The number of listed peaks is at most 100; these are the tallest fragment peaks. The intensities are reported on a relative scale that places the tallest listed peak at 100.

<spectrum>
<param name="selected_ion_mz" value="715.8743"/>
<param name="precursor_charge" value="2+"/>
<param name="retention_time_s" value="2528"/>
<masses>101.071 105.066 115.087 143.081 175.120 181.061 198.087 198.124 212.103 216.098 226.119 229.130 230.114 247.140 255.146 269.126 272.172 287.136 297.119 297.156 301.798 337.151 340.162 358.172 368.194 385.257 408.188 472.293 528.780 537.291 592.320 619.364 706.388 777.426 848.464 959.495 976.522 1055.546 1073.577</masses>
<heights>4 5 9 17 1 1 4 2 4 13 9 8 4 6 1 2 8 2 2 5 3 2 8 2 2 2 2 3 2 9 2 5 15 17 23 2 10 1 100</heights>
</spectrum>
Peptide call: AASQPQAASFSLPR
Assignment confidence: 0.99
Close rivals: -
Chemical formula: C62H99N19O20
Calculated monoisotopic mass: 1429.7314 Da
Precursor error: +1.9 ppm
Matched intensity: 89%
Bonds covered: 11 of 13
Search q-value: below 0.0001
Protein match: Protein transport protein SEC31 (SMACR_06728, A0A8S8ZL78)
Position in protein: 350-363
Order taken from the database: S9-F10
Marked peaks:
m/z 101.071: Q immonium
m/z 115.087: a2
m/z 143.081: b2
m/z 175.120: y1
m/z 198.087: int(SQ-H2O)
m/z 198.124: int(QP-CO)
m/z 212.103: b3-H2O
m/z 216.098: int(SQ)
m/z 226.119: int(QP)
m/z 230.114: b3
m/z 255.146: y2-NH3
m/z 269.126: int(ASQ-H2O)
m/z 272.172: y2
m/z 287.136: int(ASQ)
m/z 297.156: int(PQA)
m/z 340.162: b4-H2O
m/z 358.172: b4
m/z 368.194: int(PQAA)
m/z 385.257: y3
m/z 472.293: y4
m/z 528.780: y10-NH3²⁺
m/z 537.291: y10²⁺
m/z 592.320: y11-H2O²⁺
m/z 706.388: y6
m/z 777.426: y7
m/z 848.464: y8
m/z 959.495: y9-NH3
m/z 976.522: y9
m/z 1073.577: y10

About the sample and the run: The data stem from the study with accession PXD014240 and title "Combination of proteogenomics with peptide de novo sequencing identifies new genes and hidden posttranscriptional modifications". Sample organism: Sordaria macrospora. Proteins were cut into peptides with trypsin.